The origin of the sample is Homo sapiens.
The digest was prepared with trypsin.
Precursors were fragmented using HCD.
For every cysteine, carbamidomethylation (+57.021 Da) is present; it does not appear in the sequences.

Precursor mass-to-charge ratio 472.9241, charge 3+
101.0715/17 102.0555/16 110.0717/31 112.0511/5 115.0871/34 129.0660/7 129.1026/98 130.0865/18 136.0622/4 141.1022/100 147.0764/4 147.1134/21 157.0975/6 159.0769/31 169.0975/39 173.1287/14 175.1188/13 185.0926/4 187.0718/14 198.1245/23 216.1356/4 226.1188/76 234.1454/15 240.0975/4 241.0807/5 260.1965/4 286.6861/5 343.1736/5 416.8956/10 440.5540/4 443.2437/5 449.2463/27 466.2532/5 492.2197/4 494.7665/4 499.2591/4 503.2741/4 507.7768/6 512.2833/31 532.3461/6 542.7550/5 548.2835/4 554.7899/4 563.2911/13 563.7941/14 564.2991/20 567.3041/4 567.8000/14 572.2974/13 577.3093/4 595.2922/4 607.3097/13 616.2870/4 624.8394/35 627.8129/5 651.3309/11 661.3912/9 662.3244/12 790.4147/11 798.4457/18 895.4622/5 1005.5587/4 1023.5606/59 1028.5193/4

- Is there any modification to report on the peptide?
  No modification to report.

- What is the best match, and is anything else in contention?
  #1 APPQPQHEGLKSK (confidence 99%)

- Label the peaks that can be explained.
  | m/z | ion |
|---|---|
| 101.0715 | imm. Q |
| 102.0555 | imm. E |
| 110.0717 | imm. H |
| 129.1026 | y1-18 |
| 130.0865 | y1-17 |
| 141.1022 | a2 |
| 147.1134 | y1 |
| 159.0769 | internal EG-28 |
| 169.0975 | b2 |
| 187.0718 | internal EG |
| 198.1245 | internal PQ-28 |
| 216.1356 | y2-18 |
| 226.1188 | internal PQ |
| 234.1454 | y2 |
| 416.8956 | y11(3+) |
| 449.2463 | y12(3+) |
| 492.2197 | internal PQHE |
| 503.2741 | y9-18(2+) |
| 512.2833 | y9(2+) |
| 532.3461 | y5 |
| 548.2835 | internal PPQPQ |
| 567.3041 | y10-18(2+) |
| 567.8000 | y10-17(2+) |
| 624.8394 | y11(2+) |
| 661.3912 | y6 |
| 662.3244 | internal PQHEGL |
| 798.4457 | y7 |
| 1005.5587 | y9-18 |
| 1023.5606 | y9 |